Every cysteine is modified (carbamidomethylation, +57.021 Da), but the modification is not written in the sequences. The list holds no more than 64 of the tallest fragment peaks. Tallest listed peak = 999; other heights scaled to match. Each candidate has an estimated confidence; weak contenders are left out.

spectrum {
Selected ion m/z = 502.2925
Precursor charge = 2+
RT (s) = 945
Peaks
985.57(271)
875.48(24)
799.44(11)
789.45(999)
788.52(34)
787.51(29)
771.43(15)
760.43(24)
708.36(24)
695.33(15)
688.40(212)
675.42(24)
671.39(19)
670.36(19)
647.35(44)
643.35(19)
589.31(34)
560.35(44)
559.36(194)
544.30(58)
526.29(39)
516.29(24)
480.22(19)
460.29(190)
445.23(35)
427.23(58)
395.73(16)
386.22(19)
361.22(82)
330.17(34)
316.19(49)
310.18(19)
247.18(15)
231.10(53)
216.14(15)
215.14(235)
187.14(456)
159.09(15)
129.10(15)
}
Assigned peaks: 187.14: a2, 215.14: b2, 231.10: int. TE, 316.19: b3, 361.22: y3, 386.22: y7-H2O 2+, 427.23: b4-H2O, 445.23: b4, 460.29: y4, 526.29: b5-H2O, 544.30: b5, 559.36: y5, 688.40: y6, 771.43: y7-H2O, 789.45: y7
Rank 1: TLTEVVSVR
Confidence in the match: 99%
Lower-ranked matches: n/a
Calculated mass: 1002.5710 Da | Error: -0.5 ppm | Matched intensity: 77% | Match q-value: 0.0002 | Observed mass: 1002.570 Da | Residues the ladder does not order: T1-L2, S7-R9

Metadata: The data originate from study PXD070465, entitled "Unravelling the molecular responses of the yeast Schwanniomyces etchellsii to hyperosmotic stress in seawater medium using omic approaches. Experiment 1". Experimental condition: organism: Schwanniomyces etchellsii; strain: CECT 11406; material: yeast cells. Protein digestion was performed with trypsin. Instrument | TripleTOF 6600+.